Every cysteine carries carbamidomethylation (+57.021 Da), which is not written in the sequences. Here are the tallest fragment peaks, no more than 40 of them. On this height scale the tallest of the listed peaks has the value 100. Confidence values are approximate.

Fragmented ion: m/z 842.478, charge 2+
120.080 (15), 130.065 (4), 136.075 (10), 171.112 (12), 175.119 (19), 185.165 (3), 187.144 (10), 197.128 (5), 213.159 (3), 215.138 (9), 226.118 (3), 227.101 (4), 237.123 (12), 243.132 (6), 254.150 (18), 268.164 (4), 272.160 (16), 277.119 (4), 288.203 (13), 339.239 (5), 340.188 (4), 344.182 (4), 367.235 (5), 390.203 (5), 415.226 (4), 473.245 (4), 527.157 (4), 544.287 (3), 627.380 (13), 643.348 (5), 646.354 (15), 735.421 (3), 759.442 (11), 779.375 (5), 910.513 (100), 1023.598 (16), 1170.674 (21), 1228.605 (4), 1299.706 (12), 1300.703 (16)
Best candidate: VATIEFIPWPIEIR
Probability: 0.99
Modified residues: none | Molecular formula: C82H126N18O20 | Explained intensity: 76% | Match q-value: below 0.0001 | Residues whose order the peaks leave open: V1-A2, P8-W9, P10-E12
Annotated peaks:
120.08 imm F
171.11 b2+
175.12 y1+
187.14 internal TI-CO
197.13 internal TI-H2O
215.14 internal TI
243.13 internal IE
254.15 b3-H2O+
272.16 b3+
277.12 internal EF
288.20 y2+
340.19 internal PIE
344.18 internal TIE
367.24 b4-H2O+
390.20 internal IEF
627.38 y5+
643.35 b6-H2O+
910.51 y7+
1023.60 y8+
1170.67 y9+
1299.71 y10+
1300.70 y10+ isotope

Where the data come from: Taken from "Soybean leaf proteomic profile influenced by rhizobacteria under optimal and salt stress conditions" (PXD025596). Species of origin: Glycine max. Experimental condition: material: leaf; setting: growth chamber, vermiculite; time: 28 days after planting. Proteolysis was carried out with trypsin. Source instrument: Q Exactive HF.